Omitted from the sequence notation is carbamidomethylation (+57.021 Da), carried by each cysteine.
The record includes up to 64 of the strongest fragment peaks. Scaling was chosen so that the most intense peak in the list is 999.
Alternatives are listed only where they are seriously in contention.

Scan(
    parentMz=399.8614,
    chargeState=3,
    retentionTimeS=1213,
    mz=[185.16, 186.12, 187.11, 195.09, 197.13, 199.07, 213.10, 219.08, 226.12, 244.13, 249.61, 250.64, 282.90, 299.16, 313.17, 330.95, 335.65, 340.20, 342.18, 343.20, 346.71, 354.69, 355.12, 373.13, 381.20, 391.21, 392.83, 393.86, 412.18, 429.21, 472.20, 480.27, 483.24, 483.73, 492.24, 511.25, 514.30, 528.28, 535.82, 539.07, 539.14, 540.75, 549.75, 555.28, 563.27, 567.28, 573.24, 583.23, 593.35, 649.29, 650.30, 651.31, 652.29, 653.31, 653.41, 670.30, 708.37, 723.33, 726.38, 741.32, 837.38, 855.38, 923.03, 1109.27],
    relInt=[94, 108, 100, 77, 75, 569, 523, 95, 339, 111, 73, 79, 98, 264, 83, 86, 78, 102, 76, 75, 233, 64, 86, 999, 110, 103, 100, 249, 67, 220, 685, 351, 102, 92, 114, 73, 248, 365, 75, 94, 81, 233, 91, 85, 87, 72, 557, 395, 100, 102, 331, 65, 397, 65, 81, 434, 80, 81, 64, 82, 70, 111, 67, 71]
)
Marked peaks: 373.13 y3; 472.20 y4; 573.24 y5; 213.10 y2; 670.30 y6; 652.29 y6-H2O; 528.28 b5; 393.86 precursor-H2O+++; 540.75 y10-H2O++; 429.21 internal DKNA; 492.24 y9++; 855.38 y8; 244.13 internal DK; 187.11 a2; 483.73 y9-NH3++; 549.75 y10++; 355.12 y3-H2O; 313.17 b6++; 723.33 y7-H2O; 708.37 b7-H2O; 335.65 y6++; 195.09 y2-H2O; 343.20 b3; 511.25 b5-NH3; 837.38 y8-H2O; 726.38 b7; 354.69 b7-H2O++
Proposed peptides: {"VDKNAPTVCGH": 0.99}
Modified residues: only the fixed ones; Chemical formula: C49H80N16O17S; Share of listed intensity explained: 54%; Protein: Coronin-1A (CORO1A, P31146); Species: Homo sapiens; Stretches of unproven order: N4-A5, G10-H11

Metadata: Sample: Homo sapiens. Sample details: material: exosomes (extracellular vesicles) from AML blasts; clinical group: acute myeloid leukemia; method: LC-MS/MS, Q Exactive. Fragment ions were generated by HCD.